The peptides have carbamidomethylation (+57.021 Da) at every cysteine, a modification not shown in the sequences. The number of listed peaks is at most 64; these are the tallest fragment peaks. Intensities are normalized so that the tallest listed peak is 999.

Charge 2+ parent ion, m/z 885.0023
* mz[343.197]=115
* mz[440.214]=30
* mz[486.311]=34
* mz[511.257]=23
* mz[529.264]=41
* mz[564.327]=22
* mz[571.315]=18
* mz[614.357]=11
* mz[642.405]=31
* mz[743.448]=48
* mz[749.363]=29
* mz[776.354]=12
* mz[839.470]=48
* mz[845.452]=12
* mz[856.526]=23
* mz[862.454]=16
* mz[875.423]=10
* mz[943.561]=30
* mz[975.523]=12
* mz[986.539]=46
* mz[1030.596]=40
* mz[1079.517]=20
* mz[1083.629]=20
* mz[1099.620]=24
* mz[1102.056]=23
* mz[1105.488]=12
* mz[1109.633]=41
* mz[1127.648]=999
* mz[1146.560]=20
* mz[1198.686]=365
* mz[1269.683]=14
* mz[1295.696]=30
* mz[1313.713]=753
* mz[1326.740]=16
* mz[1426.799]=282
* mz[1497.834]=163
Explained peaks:
b4: 343.20
y4: 486.31
y11^2+: 564.33
b6: 571.32
y7: 743.45
y8: 856.53
y9: 943.56
y10: 1030.60
y11-H2O: 1109.63
y11: 1127.65
y12: 1198.69
y13-H2O: 1295.70
y13: 1313.71
y14: 1426.80
y15: 1497.83
Top candidate: SAIAIDAPSSLTGVTPIR (confidence 90%)
Mods: none; Formula: C77H133N21O26; Error: +9.6 ppm; Bond coverage: 10 of 17; Precursor neutral mass: 1767.990 Da; Stretches of unproven order: S1-I3, T12-V14, T15-R18

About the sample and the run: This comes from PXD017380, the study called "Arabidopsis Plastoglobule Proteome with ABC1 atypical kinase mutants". This one is from Arabidopsis thaliana. Experimental condition: strain: Col-0; time: 2.5 weeks growth; medium: soil, 16 hour photoperiod. The digest was prepared with trypsin. Mass spectrometer: Q Exactive.